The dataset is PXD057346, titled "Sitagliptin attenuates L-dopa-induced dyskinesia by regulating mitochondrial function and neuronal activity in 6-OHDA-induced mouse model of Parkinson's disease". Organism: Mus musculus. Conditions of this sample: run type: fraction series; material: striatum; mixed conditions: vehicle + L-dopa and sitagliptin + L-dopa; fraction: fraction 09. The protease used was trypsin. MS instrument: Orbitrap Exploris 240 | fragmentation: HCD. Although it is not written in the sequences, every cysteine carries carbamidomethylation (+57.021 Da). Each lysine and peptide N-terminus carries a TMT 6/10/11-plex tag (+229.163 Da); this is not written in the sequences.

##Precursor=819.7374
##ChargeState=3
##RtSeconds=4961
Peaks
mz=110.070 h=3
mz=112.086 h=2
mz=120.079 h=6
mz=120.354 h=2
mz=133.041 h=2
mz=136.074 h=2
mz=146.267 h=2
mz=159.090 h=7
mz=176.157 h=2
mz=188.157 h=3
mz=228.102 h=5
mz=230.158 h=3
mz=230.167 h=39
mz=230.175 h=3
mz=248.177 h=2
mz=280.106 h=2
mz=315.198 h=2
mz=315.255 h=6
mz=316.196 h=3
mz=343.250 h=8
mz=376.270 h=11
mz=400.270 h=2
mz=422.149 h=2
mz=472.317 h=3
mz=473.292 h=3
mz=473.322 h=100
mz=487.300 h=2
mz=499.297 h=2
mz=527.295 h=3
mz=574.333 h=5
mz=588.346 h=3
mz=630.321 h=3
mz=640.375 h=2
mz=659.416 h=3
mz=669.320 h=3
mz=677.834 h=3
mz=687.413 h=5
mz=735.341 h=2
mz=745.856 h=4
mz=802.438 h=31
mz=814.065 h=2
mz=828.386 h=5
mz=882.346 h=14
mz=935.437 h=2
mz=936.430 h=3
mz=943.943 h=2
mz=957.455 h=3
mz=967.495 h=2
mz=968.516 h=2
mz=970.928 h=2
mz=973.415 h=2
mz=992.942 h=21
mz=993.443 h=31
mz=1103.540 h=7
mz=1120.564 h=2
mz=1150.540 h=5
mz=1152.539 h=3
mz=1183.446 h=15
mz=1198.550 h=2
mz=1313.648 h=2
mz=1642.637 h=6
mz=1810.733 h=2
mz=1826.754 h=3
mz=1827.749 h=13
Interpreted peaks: 376.270: y1; 473.322: y2; 588.346: y3; 967.495: y6; 677.834: y9++; 735.341: y10++; 828.386: y11++; 343.250: b1; 400.270: b2; 487.300: b3; 574.333: b4; 687.413: b5; 802.438: b6; 1103.540: b8; 630.321: b9++; 745.856: b11++; 935.437: b14++; 992.942: b15++; 669.320: y9-NH3++; 1313.648: b10-NH3; 315.255: a1; 659.416: a5; 814.065: prec-NH3+++; 112.086: R-NH3 immonium; 120.079: F immonium; 133.041: C(cam) immonium; 159.090: W immonium; 230.167: whole tag; 993.443: b15++ 13C
Ranking:
1. LGSSLDWDRACFTMDPK - 99%
Formula: C102[13C]8H171N25[15N]2O32S2
Precursor error: -13.4 ppm
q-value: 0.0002
Protein match: Valine--tRNA ligase (Vars1, Q9Z1Q9)
Position in protein: 433-449
Species: Mus musculus
Observed mass: 2456.190 Da
Residues whose order the peaks leave open: A10-C11, F12-M14